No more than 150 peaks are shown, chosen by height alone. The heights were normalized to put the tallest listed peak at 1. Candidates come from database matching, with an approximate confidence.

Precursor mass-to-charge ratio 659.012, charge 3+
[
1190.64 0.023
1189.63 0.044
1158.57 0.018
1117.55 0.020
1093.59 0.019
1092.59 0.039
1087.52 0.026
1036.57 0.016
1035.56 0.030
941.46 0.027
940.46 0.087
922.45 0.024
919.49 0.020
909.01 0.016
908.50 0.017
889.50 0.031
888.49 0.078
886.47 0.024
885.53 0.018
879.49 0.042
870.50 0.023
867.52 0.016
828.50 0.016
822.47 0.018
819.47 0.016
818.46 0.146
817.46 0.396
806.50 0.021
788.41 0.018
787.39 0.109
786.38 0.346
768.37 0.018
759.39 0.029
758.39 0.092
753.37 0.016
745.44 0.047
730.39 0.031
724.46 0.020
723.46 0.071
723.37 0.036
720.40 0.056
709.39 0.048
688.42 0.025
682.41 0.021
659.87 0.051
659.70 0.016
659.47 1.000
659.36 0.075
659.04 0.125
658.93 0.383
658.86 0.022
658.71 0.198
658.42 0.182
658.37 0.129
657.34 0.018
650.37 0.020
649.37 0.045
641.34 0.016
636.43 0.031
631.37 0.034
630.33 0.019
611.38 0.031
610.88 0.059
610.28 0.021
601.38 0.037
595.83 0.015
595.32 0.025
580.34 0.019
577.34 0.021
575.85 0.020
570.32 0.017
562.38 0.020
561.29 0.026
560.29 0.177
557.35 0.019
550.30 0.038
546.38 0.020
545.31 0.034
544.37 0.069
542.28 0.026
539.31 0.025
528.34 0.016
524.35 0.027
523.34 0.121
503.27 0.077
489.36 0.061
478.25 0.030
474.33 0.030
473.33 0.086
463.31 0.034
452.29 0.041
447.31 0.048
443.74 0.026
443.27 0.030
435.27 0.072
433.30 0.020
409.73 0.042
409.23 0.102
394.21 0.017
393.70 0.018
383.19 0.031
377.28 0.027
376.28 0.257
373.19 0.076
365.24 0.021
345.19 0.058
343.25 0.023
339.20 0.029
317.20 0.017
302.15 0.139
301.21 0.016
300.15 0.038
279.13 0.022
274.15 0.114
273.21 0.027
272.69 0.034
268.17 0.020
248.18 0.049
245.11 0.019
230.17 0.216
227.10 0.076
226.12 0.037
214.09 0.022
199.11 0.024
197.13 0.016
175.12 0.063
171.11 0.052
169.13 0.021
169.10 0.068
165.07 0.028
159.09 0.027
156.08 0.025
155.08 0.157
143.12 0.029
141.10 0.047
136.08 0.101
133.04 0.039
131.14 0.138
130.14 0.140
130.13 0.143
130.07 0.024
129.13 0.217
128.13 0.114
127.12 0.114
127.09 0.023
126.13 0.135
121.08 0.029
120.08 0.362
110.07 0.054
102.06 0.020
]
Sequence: (tmt)-SGEGPEPGFAPAVDIFR
Probability: 0.99
Alternative assignments: none in contention
Modified residues: a TMT 6/10/11-plex tag on the N-terminus
Molecular formula: C87[13C]4H136N21[15N]O27
Monoisotopic mass: 1974.0050 Da
Explained intensity: 44%
Backbone bonds with an ion: 14 of 16
Order not shown by the fragments: G2-E3, I15-F16
Annotated peaks: 175.12 -> y1+; 435.27 -> y3+; 550.30 -> y4+; 649.37 -> y5+; 720.40 -> y6+; 817.46 -> y7+; 409.23 -> y7++; 888.49 -> y8+; 1035.56 -> y9+; 1092.59 -> y10+; 1189.63 -> y11+; 595.32 -> y11++; 317.20 -> b1+; 503.27 -> b3+; 560.29 -> b4+; 657.34 -> b5+; 786.38 -> b6+; 940.46 -> b8+; 1087.52 -> b9+; 542.28 -> b4-H2O+; 768.37 -> b6-H2O+; 922.45 -> b8-H2O+; 758.39 -> a6+; 268.17 -> internal PAV; 302.15 -> internal PGF; 339.20 -> internal APAV; 373.19 -> internal PGFA; 383.19 -> internal PAVD; 102.06 -> imm(E); 120.08 -> imm(F); 230.17 -> intact tag; 126.13 -> reporter ion; 127.12 -> reporter ion; 128.13 -> reporter ion; 129.13 -> reporter ion; 130.13 -> reporter ion; 130.14 -> reporter ion; 131.14 -> reporter ion; 121.08 -> imm(F) isotope; 409.73 -> y7++ isotope; 561.29 -> b4+ isotope; 595.83 -> y11++ isotope; 650.37 -> y5+ isotope; 759.39 -> a6+ isotope; 787.39 -> b6+ isotope; 818.46 -> y7+ isotope; 819.47 -> y7+ 2nd isotope; 889.50 -> y8+ isotope; 941.46 -> b8+ isotope; 1036.57 -> y9+ isotope; 1093.59 -> y10+ isotope; 1190.64 -> y11+ isotope

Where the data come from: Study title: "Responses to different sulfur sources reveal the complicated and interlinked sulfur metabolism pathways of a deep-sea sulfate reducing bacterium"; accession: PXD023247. The material is from Oceanidesulfovibrio marinus. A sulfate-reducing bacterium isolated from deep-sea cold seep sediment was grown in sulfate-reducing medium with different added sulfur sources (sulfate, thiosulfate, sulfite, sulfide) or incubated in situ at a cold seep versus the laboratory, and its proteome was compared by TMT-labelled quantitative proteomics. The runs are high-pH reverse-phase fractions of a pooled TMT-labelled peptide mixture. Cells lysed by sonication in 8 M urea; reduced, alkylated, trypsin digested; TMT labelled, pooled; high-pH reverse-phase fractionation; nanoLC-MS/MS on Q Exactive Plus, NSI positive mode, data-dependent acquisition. The sample: run type: fraction series; strain: CS1; material: cells. The proteins had been digested by trypsin. Instrument and fragmentation method: Q Exactive Plus, HCD.